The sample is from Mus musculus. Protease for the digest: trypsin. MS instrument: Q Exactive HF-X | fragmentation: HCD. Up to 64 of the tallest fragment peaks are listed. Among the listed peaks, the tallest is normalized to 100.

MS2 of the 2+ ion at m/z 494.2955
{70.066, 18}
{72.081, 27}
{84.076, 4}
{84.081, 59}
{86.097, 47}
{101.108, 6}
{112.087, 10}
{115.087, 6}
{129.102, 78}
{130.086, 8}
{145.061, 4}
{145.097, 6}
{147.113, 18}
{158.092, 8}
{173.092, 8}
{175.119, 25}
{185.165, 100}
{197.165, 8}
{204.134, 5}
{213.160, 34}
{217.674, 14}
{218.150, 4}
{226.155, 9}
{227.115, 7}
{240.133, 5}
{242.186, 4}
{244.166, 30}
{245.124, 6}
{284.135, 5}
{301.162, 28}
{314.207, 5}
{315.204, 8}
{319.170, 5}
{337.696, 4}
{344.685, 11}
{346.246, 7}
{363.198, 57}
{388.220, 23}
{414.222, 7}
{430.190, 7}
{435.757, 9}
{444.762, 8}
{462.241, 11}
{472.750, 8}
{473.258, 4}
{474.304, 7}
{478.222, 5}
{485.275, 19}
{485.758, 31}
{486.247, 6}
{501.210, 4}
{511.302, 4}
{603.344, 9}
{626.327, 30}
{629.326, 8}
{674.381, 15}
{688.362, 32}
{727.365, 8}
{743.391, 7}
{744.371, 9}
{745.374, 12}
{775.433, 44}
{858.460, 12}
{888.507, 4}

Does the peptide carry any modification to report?
Nope.

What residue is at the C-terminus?
Lysine (K).

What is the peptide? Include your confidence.
VLTAEQKAK
Match confidence: secure
Alternative assignments: none found

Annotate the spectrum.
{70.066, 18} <none>
{72.081, 27} <V immonium>
{84.076, 4} <none>
{84.081, 59} <K-NH3 immonium>
{86.097, 47} <L/I immonium>
{101.108, 6} <K immonium>
{112.087, 10} <none>
{115.087, 6} <none>
{129.102, 78} <y1-H2O>
{130.086, 8} <y1-NH3>
{145.061, 4} <none>
{145.097, 6} <none>
{147.113, 18} <y1>
{158.092, 8} <none>
{173.092, 8} <none>
{175.119, 25} <none>
{185.165, 100} <a2>
{197.165, 8} <none>
{204.134, 5} <none>
{213.160, 34} <b2>
{217.674, 14} <none>
{218.150, 4} <y2>
{226.155, 9} <none>
{227.115, 7} <none>
{240.133, 5} <none>
{242.186, 4} <none>
{244.166, 30} <none>
{245.124, 6} <none>
{284.135, 5} <none>
{301.162, 28} <none>
{314.207, 5} <b3>
{315.204, 8} <none>
{319.170, 5} <none>
{337.696, 4} <y6++>
{344.685, 11} <none>
{346.246, 7} <y3>
{363.198, 57} <none>
{388.220, 23} <y7++>
{414.222, 7} <none>
{430.190, 7} <internal-TAEQ>
{435.757, 9} <y8-H2O++>
{444.762, 8} <y8++>
{462.241, 11} <none>
{472.750, 8} <none>
{473.258, 4} <none>
{474.304, 7} <y4>
{478.222, 5} <none>
{485.275, 19} <none>
{485.758, 31} <none>
{486.247, 6} <none>
{501.210, 4} <none>
{511.302, 4} <none>
{603.344, 9} <y5>
{626.327, 30} <none>
{629.326, 8} <none>
{674.381, 15} <y6>
{688.362, 32} <none>
{727.365, 8} <none>
{743.391, 7} <none>
{744.371, 9} <none>
{745.374, 12} <none>
{775.433, 44} <y7>
{858.460, 12} <none>
{888.507, 4} <y8>

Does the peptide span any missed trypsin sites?
1 altogether: after K7.

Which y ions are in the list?
y1, y2, y3, y4, y5, y6, y7 and y8.